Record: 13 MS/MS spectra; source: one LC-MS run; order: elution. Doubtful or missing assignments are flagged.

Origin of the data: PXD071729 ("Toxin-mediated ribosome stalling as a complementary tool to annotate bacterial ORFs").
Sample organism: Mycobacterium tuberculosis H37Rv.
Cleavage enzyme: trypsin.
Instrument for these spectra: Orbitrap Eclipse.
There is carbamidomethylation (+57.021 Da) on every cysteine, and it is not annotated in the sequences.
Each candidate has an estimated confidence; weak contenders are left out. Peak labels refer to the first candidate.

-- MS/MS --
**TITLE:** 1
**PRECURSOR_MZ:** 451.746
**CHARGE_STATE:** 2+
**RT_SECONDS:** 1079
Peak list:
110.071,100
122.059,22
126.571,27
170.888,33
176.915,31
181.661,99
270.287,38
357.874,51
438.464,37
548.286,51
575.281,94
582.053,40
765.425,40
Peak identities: 765.43 (y7), 548.29 (b5), 110.07 (H immonium)
Peptide matches:
  HPDVVHAK | toss-up, 60%
  something else | toss-up, 40%
Neutral mass: 901.477 Da

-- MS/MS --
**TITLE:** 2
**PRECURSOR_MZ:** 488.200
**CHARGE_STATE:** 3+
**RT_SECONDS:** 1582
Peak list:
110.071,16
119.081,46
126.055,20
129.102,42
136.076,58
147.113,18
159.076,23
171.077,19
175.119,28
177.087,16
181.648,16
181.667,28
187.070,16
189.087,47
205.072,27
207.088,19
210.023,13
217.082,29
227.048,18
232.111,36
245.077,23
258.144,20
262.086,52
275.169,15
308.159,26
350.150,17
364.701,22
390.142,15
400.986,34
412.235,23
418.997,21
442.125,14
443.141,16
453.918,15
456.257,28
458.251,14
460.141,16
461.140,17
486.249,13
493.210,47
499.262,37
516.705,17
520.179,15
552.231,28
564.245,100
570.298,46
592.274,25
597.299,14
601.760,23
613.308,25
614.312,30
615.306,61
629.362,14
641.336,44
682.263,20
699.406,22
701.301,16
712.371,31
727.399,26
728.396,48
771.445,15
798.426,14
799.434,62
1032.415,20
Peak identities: no ion series assigned
Peptide matches: none found
Neutral mass: 1461.578 Da

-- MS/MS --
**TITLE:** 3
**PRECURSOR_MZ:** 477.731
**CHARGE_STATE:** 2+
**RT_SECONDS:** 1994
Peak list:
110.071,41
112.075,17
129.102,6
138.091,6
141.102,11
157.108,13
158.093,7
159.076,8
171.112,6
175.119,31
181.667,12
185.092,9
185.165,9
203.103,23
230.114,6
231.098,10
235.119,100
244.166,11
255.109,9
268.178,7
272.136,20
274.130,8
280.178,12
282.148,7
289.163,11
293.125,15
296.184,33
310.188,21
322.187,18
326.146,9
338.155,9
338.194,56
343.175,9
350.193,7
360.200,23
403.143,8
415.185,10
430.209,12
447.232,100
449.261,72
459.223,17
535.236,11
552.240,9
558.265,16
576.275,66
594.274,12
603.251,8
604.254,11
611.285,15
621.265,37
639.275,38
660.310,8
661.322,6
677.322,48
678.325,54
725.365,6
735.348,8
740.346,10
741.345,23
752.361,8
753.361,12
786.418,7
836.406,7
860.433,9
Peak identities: no ion series assigned
Peptide matches: unassigned
Neutral mass: 953.447 Da
Some peaks fit a peptide that may have been co-isolated: HPTTDSLTESANR (3+), giving 175.12 (y1), 235.12 (b2), 289.16 (y2), 360.20 (y3), 447.23 (y4), 552.24 (b5), 576.28 (y5), 639.28 (b6), 677.32 (y6), 752.36 (b7)

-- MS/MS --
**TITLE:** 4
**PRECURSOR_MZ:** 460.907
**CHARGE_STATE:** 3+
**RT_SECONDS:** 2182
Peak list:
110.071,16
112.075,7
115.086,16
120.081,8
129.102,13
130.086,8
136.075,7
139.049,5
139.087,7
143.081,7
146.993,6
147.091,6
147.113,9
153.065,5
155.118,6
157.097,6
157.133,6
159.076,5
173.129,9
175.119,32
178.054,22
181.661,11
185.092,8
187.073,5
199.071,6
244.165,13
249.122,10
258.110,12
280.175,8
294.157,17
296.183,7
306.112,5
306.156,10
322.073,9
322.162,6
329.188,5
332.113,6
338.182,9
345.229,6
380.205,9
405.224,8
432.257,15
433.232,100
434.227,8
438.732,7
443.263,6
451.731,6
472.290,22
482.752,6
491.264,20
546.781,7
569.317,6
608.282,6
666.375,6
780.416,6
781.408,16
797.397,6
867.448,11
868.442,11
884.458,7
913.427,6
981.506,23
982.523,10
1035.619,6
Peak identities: no ion series assigned
Peptide matches: unassigned
Neutral mass: 1379.699 Da

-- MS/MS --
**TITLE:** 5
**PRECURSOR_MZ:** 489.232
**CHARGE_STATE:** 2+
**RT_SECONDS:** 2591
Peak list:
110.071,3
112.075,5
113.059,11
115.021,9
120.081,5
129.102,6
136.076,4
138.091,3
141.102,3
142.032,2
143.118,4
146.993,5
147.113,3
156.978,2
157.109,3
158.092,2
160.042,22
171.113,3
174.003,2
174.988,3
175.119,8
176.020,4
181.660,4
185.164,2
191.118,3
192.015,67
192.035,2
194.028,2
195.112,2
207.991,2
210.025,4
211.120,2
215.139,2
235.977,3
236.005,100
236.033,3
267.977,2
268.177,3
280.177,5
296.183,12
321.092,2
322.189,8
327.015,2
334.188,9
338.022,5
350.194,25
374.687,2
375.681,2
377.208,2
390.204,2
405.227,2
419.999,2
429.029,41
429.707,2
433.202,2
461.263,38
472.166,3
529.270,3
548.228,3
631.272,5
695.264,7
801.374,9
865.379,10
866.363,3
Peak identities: no ion series assigned
Peptide matches: no peptide assigned
Neutral mass: 976.449 Da

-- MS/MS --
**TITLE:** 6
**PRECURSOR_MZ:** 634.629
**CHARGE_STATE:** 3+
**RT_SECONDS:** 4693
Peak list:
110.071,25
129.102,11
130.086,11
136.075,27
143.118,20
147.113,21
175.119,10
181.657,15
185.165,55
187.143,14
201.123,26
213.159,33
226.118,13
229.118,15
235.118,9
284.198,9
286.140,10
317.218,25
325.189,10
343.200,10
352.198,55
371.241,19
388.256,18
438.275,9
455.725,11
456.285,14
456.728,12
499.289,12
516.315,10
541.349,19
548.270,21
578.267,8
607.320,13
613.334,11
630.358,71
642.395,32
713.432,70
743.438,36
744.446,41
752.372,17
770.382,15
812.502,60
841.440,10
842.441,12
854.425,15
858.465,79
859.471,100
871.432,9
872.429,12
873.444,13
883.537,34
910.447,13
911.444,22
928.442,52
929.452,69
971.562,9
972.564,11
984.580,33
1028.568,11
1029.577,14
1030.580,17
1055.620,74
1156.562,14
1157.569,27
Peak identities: no ion series assigned
Peptide matches: unknown
Neutral mass: 1900.865 Da
Some peaks fit a peptide that may have been co-isolated: TLHPASYTGLDLNQAGIK (3+), giving 147.11 (y1), 317.22 (y3), 352.20 (b3), 388.26 (y4), 516.32 (y5), 607.32 (b6), 630.36 (y6), 743.44 (y7), 770.38 (b7), 858.47 (y8), 871.43 (b8), 1028.57 (y10), 1156.56 (b11)

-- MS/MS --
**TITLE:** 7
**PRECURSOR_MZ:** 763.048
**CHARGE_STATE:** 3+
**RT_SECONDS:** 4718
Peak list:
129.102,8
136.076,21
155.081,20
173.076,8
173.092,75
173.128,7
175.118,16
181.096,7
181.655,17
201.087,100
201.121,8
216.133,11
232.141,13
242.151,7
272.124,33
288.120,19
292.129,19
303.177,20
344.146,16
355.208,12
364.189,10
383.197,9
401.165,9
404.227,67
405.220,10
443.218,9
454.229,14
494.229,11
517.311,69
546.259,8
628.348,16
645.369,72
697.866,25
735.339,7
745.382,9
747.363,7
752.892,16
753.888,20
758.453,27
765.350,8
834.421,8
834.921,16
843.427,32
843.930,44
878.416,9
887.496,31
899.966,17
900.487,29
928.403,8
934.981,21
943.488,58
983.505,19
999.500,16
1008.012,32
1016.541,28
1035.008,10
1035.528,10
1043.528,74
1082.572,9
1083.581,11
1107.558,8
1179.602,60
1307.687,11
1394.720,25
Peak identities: no ion series assigned
Peptide matches: no reliable match
Neutral mass: 2286.122 Da

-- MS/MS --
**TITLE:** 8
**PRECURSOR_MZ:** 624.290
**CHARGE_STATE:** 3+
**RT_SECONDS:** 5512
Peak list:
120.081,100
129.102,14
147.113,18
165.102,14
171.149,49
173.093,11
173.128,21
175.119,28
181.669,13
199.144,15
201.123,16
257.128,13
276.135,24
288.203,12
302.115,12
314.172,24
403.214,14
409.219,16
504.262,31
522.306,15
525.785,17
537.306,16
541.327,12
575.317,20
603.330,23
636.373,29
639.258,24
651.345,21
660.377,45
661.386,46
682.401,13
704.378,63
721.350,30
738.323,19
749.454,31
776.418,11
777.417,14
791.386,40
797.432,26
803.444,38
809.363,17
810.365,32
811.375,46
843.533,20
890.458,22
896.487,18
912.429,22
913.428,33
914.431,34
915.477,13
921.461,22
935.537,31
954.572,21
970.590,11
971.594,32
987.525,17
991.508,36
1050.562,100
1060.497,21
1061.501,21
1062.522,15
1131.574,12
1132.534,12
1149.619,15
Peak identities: 175.12 (y1 +R), 403.21 (y3 +PM), 504.26 (y4 +T), 603.33 (y5 +V), 704.38 (y6 +T), 803.44 (y7 +V), 302.12 (b3-H2O), 120.08 (F immonium)
Peptide matches:
  MSTFDEDEIVTVTPMR | very likely, 90%
Bonds covered: 6 of 15
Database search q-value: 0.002
Protein's organism: Mycobacterium tuberculosis
Neutral mass: 1869.848 Da
Order not fixed by the main ion series: M1-I9, P14-M15
Looks chimeric with: M(ox)HGPAEVAFTCELFSR (3+), giving 409.22 (y3), 522.31 (y4), 639.26 (b6), 651.35 (y5), 738.32 (b7), 809.36 (b8), 811.38 (y6), 912.43 (y7)

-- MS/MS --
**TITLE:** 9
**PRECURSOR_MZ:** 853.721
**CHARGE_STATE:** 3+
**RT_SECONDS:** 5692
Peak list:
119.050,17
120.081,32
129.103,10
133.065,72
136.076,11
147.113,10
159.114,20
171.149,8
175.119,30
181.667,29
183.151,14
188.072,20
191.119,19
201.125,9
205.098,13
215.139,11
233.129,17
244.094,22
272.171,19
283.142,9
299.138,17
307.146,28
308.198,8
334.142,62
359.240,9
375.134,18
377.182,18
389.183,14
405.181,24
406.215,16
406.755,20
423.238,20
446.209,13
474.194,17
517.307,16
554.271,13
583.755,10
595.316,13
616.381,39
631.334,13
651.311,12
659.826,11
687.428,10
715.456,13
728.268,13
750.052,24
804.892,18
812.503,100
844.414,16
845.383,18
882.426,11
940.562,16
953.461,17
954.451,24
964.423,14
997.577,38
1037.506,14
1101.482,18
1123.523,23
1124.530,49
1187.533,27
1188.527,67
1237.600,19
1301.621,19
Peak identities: no ion series assigned
Peptide matches: no peptide assigned
Neutral mass: 2558.141 Da

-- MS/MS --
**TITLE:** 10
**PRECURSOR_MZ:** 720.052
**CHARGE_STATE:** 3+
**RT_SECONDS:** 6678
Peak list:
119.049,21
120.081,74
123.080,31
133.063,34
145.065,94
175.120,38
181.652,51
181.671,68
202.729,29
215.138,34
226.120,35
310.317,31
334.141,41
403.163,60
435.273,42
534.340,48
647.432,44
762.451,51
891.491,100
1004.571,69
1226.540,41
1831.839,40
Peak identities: 175.12 (y1 +R), 435.27 (y3 +FL), 534.34 (y4 +V), 647.43 (y5 +L), 762.45 (y6 +D), 891.49 (y7 +E), 1004.57 (y8 +I), 215.14 (a2), 226.12 (internal-PQ), 120.08 (F immonium)
Peptide matches:
  LESGLTPQEAQIEDLVFLR | very likely, 90%
Bonds covered: 7 of 18
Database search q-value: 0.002
Protein's organism: Mycobacterium tuberculosis
Neutral mass: 2157.134 Da
Order not fixed by the main ion series: L1-Q11, F17-L18

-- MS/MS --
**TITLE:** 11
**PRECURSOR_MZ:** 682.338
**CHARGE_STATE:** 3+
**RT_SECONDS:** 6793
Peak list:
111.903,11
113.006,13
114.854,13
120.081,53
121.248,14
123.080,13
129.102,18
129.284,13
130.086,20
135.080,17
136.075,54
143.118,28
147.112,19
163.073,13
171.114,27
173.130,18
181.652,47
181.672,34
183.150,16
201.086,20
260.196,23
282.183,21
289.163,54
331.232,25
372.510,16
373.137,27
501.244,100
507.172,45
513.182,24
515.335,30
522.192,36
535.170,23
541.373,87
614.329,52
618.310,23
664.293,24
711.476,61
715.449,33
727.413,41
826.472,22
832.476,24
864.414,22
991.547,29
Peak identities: no ion series assigned
Peptide matches: not identified
Neutral mass: 2043.992 Da

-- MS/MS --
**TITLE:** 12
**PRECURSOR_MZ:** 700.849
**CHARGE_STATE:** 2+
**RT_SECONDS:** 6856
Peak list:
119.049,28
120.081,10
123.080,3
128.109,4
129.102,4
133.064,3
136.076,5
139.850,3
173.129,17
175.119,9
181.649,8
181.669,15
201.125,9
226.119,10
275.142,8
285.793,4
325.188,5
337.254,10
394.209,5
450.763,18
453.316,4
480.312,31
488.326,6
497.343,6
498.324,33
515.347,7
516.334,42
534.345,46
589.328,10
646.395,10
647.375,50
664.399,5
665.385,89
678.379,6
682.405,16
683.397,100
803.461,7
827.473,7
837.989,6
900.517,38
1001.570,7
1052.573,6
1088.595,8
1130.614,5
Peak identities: no ion series assigned
Peptide matches: unassigned
Neutral mass: 1399.683 Da

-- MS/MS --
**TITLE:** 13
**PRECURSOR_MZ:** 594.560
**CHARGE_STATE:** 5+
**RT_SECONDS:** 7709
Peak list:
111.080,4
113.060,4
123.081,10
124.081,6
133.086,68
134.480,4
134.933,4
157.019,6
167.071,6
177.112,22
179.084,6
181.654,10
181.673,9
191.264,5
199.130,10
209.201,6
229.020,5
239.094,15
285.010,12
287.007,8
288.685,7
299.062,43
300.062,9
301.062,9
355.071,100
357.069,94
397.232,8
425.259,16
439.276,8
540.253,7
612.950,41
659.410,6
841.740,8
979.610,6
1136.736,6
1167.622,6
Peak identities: no ion series assigned
Peptide matches: unknown
Neutral mass: 2967.764 Da